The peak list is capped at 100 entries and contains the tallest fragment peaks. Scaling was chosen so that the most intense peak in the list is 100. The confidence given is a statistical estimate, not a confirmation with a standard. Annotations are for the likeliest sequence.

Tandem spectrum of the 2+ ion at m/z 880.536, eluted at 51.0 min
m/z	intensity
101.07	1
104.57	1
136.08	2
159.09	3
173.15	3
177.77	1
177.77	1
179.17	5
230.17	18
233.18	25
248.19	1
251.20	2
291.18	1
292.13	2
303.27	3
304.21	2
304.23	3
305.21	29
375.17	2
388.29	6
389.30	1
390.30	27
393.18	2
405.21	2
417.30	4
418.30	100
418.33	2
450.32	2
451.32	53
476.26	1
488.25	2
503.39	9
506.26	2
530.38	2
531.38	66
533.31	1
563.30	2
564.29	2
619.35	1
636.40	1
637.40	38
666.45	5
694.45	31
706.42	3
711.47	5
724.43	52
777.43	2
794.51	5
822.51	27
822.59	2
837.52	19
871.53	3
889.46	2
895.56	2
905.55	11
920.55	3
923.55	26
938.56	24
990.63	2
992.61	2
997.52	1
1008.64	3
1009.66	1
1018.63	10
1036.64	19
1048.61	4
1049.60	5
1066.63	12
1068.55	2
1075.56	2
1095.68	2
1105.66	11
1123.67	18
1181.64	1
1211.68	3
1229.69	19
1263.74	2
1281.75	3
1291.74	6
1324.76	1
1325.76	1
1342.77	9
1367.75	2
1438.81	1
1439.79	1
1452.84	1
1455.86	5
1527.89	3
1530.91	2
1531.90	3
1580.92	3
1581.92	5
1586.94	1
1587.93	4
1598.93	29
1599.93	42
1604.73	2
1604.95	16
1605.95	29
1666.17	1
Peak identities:
101.07 imm Q
136.08 imm Y
159.09 imm W
292.13 int(YQ)
305.21 whole tag
375.17 int(YQT-H2O)
390.30 a1
393.18 int(YQT)
405.21 int(IYQ)
418.30 b1
451.32 y1
488.25 int(TLSW)
503.39 a2
506.26 int(IYQT)
531.38 b2
637.40 y2
666.45 a3
694.45 b3
706.42 y3-H2O
724.43 y3
794.51 a4
822.51 b4
837.52 y4
871.53 prec-H2O^2
895.56 a5
905.55 b5-H2O
920.55 y5-H2O
923.55 b5
938.56 y5
1008.64 a6
1018.63 b6-H2O
1036.64 b6
1048.61 y6-H2O
1049.60 y6-NH3
1066.63 y6
1095.68 a7
1105.66 b7-H2O
1123.67 b7
1211.68 y7-H2O
1229.69 y7
1291.74 b8-H2O
1324.76 y8-H2O
1325.76 y8-H2O M+1
1342.77 y8
Best candidate: (+304.21)-LIYQTLSWK(+304.21)
Confidence: almost certain
Other candidates: nothing close
Mods: a TMTpro tag on the N-terminus and a TMTpro tag on K9
Formula: C72[13C]14H136N14[15N]4O20
Intensity explained: 72%
Bonds covered: 8 of 8
From protein: Poly(A)-specific ribonuclease PARN (PARN, O95453)
Residues: 212-220
Stretches of unproven order: none

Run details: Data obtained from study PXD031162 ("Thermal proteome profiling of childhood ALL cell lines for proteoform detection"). Species: Homo sapiens. The sample: material: cells; health: childhood B cell precursor acute lymphoblastic leukemia; extract: soluble protein after heat treatment; fraction: 56. The protease used was trypsin. Instrument = Q Exactive HF; fragmentation = HCD.